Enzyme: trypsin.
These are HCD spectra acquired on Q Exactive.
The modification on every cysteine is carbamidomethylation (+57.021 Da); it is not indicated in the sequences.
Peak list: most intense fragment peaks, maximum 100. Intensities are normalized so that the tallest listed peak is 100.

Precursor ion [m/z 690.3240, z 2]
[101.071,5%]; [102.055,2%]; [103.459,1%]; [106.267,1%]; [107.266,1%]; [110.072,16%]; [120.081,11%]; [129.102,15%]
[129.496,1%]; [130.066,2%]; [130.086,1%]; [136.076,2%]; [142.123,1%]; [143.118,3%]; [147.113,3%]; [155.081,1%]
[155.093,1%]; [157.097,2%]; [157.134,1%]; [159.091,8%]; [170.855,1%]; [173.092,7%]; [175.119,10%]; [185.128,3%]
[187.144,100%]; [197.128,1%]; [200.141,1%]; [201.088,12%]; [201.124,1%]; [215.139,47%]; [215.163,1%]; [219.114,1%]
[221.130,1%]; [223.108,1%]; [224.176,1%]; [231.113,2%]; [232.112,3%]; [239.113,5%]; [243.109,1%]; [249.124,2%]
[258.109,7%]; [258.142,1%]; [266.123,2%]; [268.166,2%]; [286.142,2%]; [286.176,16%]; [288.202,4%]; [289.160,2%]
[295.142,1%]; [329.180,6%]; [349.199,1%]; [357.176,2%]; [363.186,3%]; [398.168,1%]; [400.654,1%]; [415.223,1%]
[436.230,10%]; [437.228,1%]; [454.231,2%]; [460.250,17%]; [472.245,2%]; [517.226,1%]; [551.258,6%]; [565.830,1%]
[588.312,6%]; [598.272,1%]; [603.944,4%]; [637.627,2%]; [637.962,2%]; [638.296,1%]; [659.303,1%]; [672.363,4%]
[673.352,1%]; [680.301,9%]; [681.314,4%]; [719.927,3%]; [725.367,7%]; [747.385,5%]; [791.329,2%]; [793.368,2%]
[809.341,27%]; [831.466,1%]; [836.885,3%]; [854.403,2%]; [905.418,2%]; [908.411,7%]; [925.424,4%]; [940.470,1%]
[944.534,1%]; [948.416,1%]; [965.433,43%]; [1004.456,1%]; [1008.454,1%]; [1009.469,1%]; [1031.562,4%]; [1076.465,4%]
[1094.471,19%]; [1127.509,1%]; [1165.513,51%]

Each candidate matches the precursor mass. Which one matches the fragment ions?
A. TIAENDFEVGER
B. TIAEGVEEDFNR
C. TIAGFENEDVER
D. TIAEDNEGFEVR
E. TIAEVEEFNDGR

Choose B, TIAEGVEEDFNR. Ion matches (b and y): 8 for A, 14 for B, 5 for C, 7 for D and 7 for E.

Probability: 99%
Fragment ions:
- 187.144: a2
- 1165.513: y10
- 215.139: b2
- 965.433: y8
- 809.341: y6
- 1094.471: y9
- 286.176: b3
- 129.102: internal GV-28
- 201.088: internal AE
- 120.081: F immonium
- 175.119: y1
- 436.230: y3
- 680.301: y5
- 908.411: y7
- 258.109: internal AEG
- 173.092: internal AE-28
- 551.258: y4
- 1076.465: y9-18
- 681.314: precursor-18(2+)
- 185.128: internal IA
- 157.097: internal GV
- 454.231: b5-18
- 102.055: E immonium
- 289.160: y2
- 357.176: internal AEGV
- 268.166: b3-18
- 286.142: internal EGV
- 791.329: y6-18
- 472.245: b5
- 157.134: internal IA-28
- 415.223: b4
- 197.128: b2-18